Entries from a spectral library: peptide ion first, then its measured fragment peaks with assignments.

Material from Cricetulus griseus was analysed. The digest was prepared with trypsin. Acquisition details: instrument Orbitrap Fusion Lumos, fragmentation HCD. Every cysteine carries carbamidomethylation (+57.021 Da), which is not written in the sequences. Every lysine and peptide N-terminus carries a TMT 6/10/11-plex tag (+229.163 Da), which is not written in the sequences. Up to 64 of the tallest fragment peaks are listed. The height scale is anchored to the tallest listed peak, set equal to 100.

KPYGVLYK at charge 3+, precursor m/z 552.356
<pre>
133.145 / 4.41%
136.076 / 5.55% [imm Y]
173.150 / 6.15%
175.156 / 4.80%
178.261 / 18.45%
186.153 / 5.68%
188.160 / 4.25%
222.157 / 5.97%
230.170 / 100.00% [cleaved tag]
233.128 / 8.10%
247.197 / 10.12%
248.181 / 25.14%
261.123 / 4.90%
280.220 / 57.66%
294.218 / 25.98% [b1^2]
313.244 / 4.30%
318.145 / 9.84% [int. PYG]
337.151 / 9.16%
342.744 / 4.95% [b2^2]
376.276 / 40.62% [y1]
385.221 / 5.76%
389.219 / 7.38%
399.286 / 5.53%
410.278 / 17.43%
417.213 / 6.48% [int. PYGV]
424.275 / 8.89% [b3^2]
429.302 / 9.71%
430.305 / 10.38%
431.303 / 8.20%
433.309 / 22.79%
438.788 / 5.41%
452.786 / 35.05% [b4^2]
456.329 / 5.14%
473.328 / 5.97%
488.323 / 39.29%
502.321 / 26.36% [b5^2]
523.344 / 8.45%
539.339 / 47.99% [y2]
544.865 / 5.19%
558.863 / 20.94% [b6^2]
559.433 / 11.42% [a1]
587.428 / 34.67% [b1]
640.395 / 5.51% [b7^2]
651.402 / 7.76%
652.423 / 38.75% [y3]
713.447 / 8.53%
748.965 / 14.67%
749.466 / 24.09%
749.966 / 27.30%
750.469 / 28.91%
750.969 / 51.47%
808.513 / 18.80% [y5]
904.566 / 8.85% [b4]
914.511 / 6.14%
971.576 / 10.77% [y6]
975.638 / 5.95% [a5]
1003.634 / 12.00% [b5]
1068.629 / 61.03% [y7]
1116.717 / 5.81% [b6]
1338.795 / 5.31%
1340.804 / 4.25%
1342.798 / 4.87%
1344.817 / 4.59%
1346.813 / 14.25%
</pre>
Conf.: 0.99

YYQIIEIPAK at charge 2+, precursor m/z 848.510
<pre>
120.081 / 8.88%
136.076 / 9.53% [imm Y]
173.150 / 5.08%
175.119 / 4.01%
176.160 / 5.79%
178.259 / 31.93%
178.266 / 5.37%
183.149 / 2.36%
184.097 / 2.47%
186.153 / 4.93%
188.160 / 8.14%
229.167 / 2.97%
230.170 / 100.00% [cleaved tag]
243.134 / 3.34% [int. IE]
247.129 / 5.26%
248.181 / 25.81%
292.129 / 7.47% [int. YQ]
315.260 / 4.38%
343.255 / 4.08%
356.218 / 4.21% [int. IIE]
365.239 / 17.71% [a1]
376.276 / 38.18% [y1]
386.260 / 2.33%
387.237 / 6.09%
389.250 / 4.55%
393.234 / 31.96% [b1]
405.214 / 5.09% [int. YQI]
419.274 / 2.57%
433.273 / 2.43%
447.313 / 6.67% [y2]
457.297 / 3.03%
473.328 / 3.26%
484.277 / 2.52% [int. QIIE]
528.302 / 7.87% [a2]
532.323 / 5.04%
544.366 / 86.77% [y3]
546.320 / 12.55%
556.297 / 23.77% [b2]
573.324 / 5.73%
597.842 / 2.91%
611.840 / 5.17%
647.339 / 2.34%
654.864 / 3.16%
656.361 / 11.53% [a3]
657.450 / 17.81% [y4]
668.862 / 11.51%
684.356 / 60.21% [b3]
734.497 / 3.27%
768.482 / 3.96% [y5-H2O]
769.445 / 10.40% [a4]
786.493 / 7.64% [y5]
797.439 / 38.84% [b4]
865.537 / 3.43%
882.526 / 3.81% [a5]
899.576 / 9.63% [y6]
910.523 / 27.42% [b5]
1011.571 / 7.58% [a6]
1012.659 / 3.44% [y7]
1039.566 / 59.28% [b6]
1091.630 / 3.09%
1124.654 / 2.31% [a7]
1152.651 / 11.07% [b7]
1336.715 / 2.30%
1538.877 / 3.71%
</pre>
Conf.: 0.99